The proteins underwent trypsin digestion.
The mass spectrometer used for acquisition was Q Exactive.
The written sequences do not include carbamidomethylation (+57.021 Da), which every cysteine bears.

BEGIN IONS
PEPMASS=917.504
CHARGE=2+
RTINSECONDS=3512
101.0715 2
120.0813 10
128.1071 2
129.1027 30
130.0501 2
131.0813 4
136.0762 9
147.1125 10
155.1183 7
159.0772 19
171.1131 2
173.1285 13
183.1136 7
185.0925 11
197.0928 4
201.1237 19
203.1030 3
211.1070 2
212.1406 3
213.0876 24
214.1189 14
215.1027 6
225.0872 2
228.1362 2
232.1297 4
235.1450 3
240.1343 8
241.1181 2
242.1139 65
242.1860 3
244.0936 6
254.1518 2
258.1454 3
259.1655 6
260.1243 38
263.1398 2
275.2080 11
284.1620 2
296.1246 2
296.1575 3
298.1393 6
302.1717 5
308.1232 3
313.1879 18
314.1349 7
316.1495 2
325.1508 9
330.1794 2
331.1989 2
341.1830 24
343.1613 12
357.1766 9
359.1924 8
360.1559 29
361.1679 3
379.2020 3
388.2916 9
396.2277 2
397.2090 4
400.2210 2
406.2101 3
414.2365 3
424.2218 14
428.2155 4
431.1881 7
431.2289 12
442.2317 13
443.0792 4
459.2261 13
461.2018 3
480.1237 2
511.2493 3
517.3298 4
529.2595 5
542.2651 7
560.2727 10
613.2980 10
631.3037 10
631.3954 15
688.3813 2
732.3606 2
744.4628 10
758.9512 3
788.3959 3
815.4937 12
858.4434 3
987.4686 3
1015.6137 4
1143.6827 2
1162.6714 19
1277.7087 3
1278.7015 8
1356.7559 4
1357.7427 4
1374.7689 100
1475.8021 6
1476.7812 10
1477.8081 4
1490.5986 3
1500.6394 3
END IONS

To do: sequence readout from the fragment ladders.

The precursor m/z of 917.504 at charge 2+ translates to a neutral mass of 1832.993 Da.

The y-ion series, read from the C-terminus, with a start of 19.018 (water plus a proton):
y1 147.1125: +128.0947 = K
y2 275.2080: +128.0955 = K
y3 388.2916: +113.0836 = L/I
y4 517.3298: +129.0382 = E
y6 744.4628: +227.1330 = a gap that fits A + R, or L/I + N, or Q + V (order open)
y7 815.4937: +71.0309 = A
y9 1015.6137: +200.1200 = a gap that fits L/I + S, or T + V (order open)
y10 1162.6714: +147.0577 = F
y11 1277.7087: +115.0373 = D
y12 1374.7689: +97.0602 = P
y13 1475.8021: +101.0332 = T
What is left from the last y ion to MH+: 358.20 = a gap, not read here

The b series goes from the N-terminus, and its starting value is a proton (1.007):
b2 159.0772: +158.0699 = a gap that fits A + S, or G + T (order open)
b3 260.1243: +101.0471 = T
b4 359.1924: +99.0681 = V

From these steps alone: {158.0699}TVTPDF{200.1200}A{227.1330}ELKK. Each L may be isoleucine.

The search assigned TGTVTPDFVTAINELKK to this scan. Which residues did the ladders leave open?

TG accounts for the 158.0699 gap (calc. 158.069).
VT accounts for the 200.1200 gap (calc. 200.116).
IN accounts for the 227.1330 gap (calc. 227.127).
Total: 1832.988 Da calculated, 1832.993 Da from the precursor.

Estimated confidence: secure, 99%
Labelled peaks:
147.1125: y1
275.2080: y2
388.2916: y3
517.3298: y4
744.4628: y6
815.4937: y7
1015.6137: y9
1162.6714: y10
1277.7087: y11
1374.7689: y12
1475.8021: y13
159.0772: b2
260.1243: b3
359.1924: b4
129.1027: y1-H2O
1356.7559: y12-H2O
1357.7427: y12-NH3
242.1139: b3-H2O
341.1830: b4-H2O
442.2317: b5-H2O
131.0813: a2
232.1297: a3
331.1989: a4
173.1285: int(TV-CO)
183.1136: int(TV-H2O)
185.0925: int(PD-CO)
201.1237: int(TV)
213.0876: int(PD)
228.1362: int(IN)
240.1343: int(GTV-H2O)
242.1860: int(LK)
244.0936: int(NE)
258.1454: int(GTV)
284.1620: int(TVT-H2O)
296.1246: int(TPD-H2O)
302.1717: int(TVT)
314.1349: int(TPD)
357.1766: int(INE)
360.1559: int(PDF)
400.2210: int(TAIN)
428.2155: int(AINE)
459.2261: int(PDFV)
461.2018: int(TPDF)
560.2727: int(PDFVT)
631.3037: int(PDFVTA)
120.0813: immonium F